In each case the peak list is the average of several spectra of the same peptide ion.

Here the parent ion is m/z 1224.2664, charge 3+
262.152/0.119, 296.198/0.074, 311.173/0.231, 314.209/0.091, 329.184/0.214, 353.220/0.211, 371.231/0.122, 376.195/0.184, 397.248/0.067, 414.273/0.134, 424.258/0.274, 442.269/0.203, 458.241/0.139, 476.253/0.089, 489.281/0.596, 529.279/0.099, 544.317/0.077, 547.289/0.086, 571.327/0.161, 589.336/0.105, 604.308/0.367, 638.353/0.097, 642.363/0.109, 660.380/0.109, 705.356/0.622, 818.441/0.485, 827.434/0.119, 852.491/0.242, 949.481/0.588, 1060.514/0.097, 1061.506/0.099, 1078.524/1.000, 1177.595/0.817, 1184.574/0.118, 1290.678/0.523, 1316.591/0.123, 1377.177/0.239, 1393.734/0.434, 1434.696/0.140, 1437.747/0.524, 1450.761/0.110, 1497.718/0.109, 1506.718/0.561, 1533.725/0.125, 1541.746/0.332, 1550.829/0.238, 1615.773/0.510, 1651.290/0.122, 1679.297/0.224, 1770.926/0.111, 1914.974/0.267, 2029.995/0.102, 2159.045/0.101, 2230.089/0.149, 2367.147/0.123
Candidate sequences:
1) SLIGAFAGSNPAAFHAEDGSGYLFLVEMLTDLNSR (confidence 0.99)
PTMs: none
Chemical formula: C164H248N42O52S
Share of listed intensity explained: 72%
Bond coverage: 24 of 34
From protein: Aminopeptidase N (pepN, P04825)
Organism: Escherichia coli
Stretches of unproven order: S1-I3, G8-N10, P11-F14, G19-S20, G21-Y22, S34-R35
Peaks accounted for: 1078.524 (y(9)) | 1177.595 (y(10)) | 705.356 (y(6)) | 489.281 (y(4)) | 949.481 (y(8)) | 1437.747 (y(12)) | 1290.678 (y(11)) | 818.441 (y(7)) | 604.308 (y(5)) | 1541.746 (y(29) 2+) | 424.258 (b(5)-H2O) | 1914.974 (y(17)) | 1377.177 (y(25) 2+) | 1550.829 (y(13)) | 1679.297 (y(32) 2+) | 353.220 (b(4)-H2O) | 442.269 (b(5)) | 376.195 (y(3)) | 571.327 (b(6)-H2O) | 2230.089 (y(20)) | 414.273 (a(5)) | 2367.147 (y(21)) | 371.231 (b(4)) | 262.152 (y(2)) | 1770.926 (y(15)) | 660.380 (b(7)) | 642.363 (b(7)-H2O) | 1497.718 (y(28)-NH3 2+) | 589.336 (b(6)) | 2029.995 (y(18)) | 2159.045 (y(19)) | 1061.506 (y(9)-NH3) | 1060.514 (y(9)-H2O) | 314.209 (b(3)) | 296.198 (b(3)-H2O)

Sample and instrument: The sample was sourced from Escherichia coli. Ion dissociation was performed by HCD.